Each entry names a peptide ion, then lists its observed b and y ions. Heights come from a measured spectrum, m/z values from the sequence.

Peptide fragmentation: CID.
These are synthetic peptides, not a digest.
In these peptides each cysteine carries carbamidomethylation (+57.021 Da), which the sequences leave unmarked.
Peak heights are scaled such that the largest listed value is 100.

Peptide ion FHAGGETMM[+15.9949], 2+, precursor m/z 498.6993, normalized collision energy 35
166.053 46 y1
285.135 10 b2
297.094 19 y2
356.172 5 b3
398.141 15 y3
413.193 2 b4
416.176 5 b8++
425.165 8 y8++
470.215 7 b5
527.184 1 y4
584.205 2 y5
599.257 22 b6
641.227 3 y6
700.305 20 b7
712.264 6 y7
831.345 100 b8

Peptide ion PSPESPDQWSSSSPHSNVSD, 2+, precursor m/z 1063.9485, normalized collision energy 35
411.187 4 b4
498.219 4 b5
521.220 1 y5
658.279 5 y6
709.303 2 y13++
710.299 12 b7
755.332 25 y7
803.842 6 b15++
815.342 3 y15++
838.358 7 b8
842.364 10 y8
847.358 5 b16++
858.858 4 y16++
904.380 10 b17++
929.396 8 y9
953.914 40 b18++
971.906 100 y18++
997.430 22 b19++
1015.422 7 y19++
1016.428 15 y10
1024.437 9 b9
1103.460 21 y11
1111.469 4 b10
1198.501 4 b11
1285.533 6 b12
1289.539 13 y12
1372.565 9 b13
1417.598 10 y13
1469.618 1 b14
1532.625 1 y14
1606.677 4 b15
1629.678 16 y15
1716.710 9 y16

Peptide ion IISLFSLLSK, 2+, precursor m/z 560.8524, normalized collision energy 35
227.175 20 b2
234.145 3 y2
314.207 4 b3
347.229 3 y3
427.292 3 b4
460.313 3 y4
547.345 8 y5
574.360 2 b5
661.392 1 b6
694.413 21 y6
774.476 2 b7
807.497 6 y7
887.560 3 b8
894.529 100 y8
1007.614 2 y9

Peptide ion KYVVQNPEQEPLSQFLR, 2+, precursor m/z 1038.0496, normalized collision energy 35
391.234 3 b3
435.271 3 y3
490.302 6 b4
563.330 3 y4
618.361 7 b5
650.362 6 y5
672.351 1 y11++
732.404 11 b6
763.446 1 y6
829.457 1 b7
842.936 2 y14++
860.499 50 y7
892.471 1 y15++
958.499 5 b8
974.002 3 y16++
989.541 17 y8
1086.558 6 b9
1117.600 13 y9
1215.600 19 b10
1246.643 5 y10
1343.695 100 y11
1425.737 4 b12
1457.738 37 y12
1512.769 2 b13
1585.797 17 y13
1640.828 2 b14
1684.865 14 y14
1783.934 3 y15
1900.980 4 b16

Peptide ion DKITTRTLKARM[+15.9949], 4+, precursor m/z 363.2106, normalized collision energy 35
166.053 2 y1
197.099 9 y3++
244.129 7 b2
310.519 5 b8+++
317.689 4 y5++
322.154 7 y2
353.217 7 b9+++
357.213 5 b3
365.210 4 y9+++
393.191 21 y3
402.904 100 y10+++
408.732 5 b7++
428.930 11 b11+++
445.603 14 y11+++
446.263 7 y7++
458.261 5 b4
465.274 12 b8++
496.787 18 y8++
521.286 5 y4
529.322 7 b9++
547.311 23 y9++

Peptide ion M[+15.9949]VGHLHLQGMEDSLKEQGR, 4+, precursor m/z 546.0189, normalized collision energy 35
247.111 10 b2
304.133 7 b3
309.172 14 y5++
346.171 14 b6++
360.199 17 y3
402.713 10 b7++
409.230 100 y7++
417.200 3 y11+++
441.191 10 b4
459.886 3 y12+++
466.743 34 y8++
484.552 14 b13+++
489.242 45 y4
495.253 10 b9++
497.580 34 y13+++
522.246 14 b14+++
554.276 3 b5
580.961 21 y15+++
596.785 10 y10++
607.959 3 b16+++
617.337 24 y5
625.296 97 y11++
626.648 45 y16+++
645.655 83 y17+++
650.645 7 b17+++
678.678 38 y18+++
682.808 59 b12++
689.325 34 y12++
691.334 28 b6
726.324 17 b13++
745.867 34 y13++
804.419 7 b7
814.396 21 y14++
870.939 10 y15++